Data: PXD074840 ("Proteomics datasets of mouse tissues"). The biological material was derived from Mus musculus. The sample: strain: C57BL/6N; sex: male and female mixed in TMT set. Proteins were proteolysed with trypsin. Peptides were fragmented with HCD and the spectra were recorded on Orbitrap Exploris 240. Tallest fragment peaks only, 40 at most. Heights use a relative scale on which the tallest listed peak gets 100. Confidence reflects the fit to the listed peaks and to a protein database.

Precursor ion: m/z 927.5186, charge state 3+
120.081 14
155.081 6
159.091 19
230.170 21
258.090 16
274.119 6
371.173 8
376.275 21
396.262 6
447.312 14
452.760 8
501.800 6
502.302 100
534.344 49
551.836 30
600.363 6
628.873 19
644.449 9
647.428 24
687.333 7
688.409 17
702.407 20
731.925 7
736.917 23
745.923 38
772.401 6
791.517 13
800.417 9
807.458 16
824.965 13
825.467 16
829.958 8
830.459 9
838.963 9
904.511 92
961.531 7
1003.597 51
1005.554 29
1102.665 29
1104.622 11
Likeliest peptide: [+229.1629]-GK[+229.1629]FPDVPGFSWVTPC[+57.0215]ISAK[+229.1629]
Certainty: firm
Mods: a TMT 6/10/11-plex tag on the N-terminus, a TMT 6/10/11-plex tag on K2, carbamidomethylation on C15 and a TMT 6/10/11-plex tag on K19; Formula: C122[13C]12H205N26[15N]3O32S; Intensity explained: 89%; Backbone bonds with an ion: 16 of 18; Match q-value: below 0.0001; Species: Mus musculus; Residues whose order the peaks leave open: G1-K2, P4-D5
Assignments:
376.275  y1
447.312  y2
534.344  y3
647.428  y4
807.458  y5
904.511  y6
452.760  y6++
1005.554  y7
1104.622  y8
644.449  b2
791.517  b3
396.262  b3++
1003.597  b5
502.302  b5++
1102.665  b6
551.836  b6++
600.363  b7++
628.873  b8++
702.407  b9++
745.923  b10++
838.963  b11++
736.917  b10-H2O++
829.958  b11-H2O++
155.081  internal PG
258.090  internal PC[+57.0215]
274.119  internal SW
371.173  internal PC[+57.0215]I
120.081  immonium F
159.091  immonium W
230.170  tag ion
830.459  b11-H2O++ isotope